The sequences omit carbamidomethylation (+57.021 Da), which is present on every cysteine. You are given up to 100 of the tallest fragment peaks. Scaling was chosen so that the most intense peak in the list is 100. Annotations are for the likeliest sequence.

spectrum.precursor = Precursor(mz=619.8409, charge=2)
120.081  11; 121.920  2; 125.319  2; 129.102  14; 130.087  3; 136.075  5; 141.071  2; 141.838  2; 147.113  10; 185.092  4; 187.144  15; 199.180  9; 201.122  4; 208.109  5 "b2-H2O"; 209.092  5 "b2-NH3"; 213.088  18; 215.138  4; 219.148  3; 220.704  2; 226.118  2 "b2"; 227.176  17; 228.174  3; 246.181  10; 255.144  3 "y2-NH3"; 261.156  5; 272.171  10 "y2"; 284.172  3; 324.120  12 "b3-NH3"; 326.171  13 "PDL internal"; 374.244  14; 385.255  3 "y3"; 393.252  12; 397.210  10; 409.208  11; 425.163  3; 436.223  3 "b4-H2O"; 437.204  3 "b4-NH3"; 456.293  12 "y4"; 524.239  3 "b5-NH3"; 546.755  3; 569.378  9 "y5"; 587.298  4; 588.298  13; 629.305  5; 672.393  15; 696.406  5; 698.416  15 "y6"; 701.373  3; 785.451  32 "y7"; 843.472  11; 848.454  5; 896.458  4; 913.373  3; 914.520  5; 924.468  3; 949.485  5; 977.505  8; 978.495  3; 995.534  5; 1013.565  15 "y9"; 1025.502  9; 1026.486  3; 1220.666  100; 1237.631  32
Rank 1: QPDLSEIALPR
Probability: 99%
PTMs: none
Share of listed intensity explained: 25%
Bonds covered: 7 of 10
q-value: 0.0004
Protein match: Alpha-1,3-mannosyl-glycoprotein 2-beta-N-acetylglucosaminyltransferase (LOC113504095, A0A7E5WML8)
Measured neutral mass: 1237.667 Da
Order taken from the database: Q1-P2, D3-L4, P10-R11

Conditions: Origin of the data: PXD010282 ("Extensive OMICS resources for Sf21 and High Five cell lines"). The study's record names Spodoptera frugiperda and Trichoplusia ni. Experimental condition: strain: High Five; material: cells; extract: tryptic peptides, high pH reversed-phase prefractionated; method: MaxQuant Andromeda peak list, HCD FTMS. The digesting enzyme was trypsin. Multiply charged fragments may be listed at their singly charged m/z, since the data were charge-deconvoluted.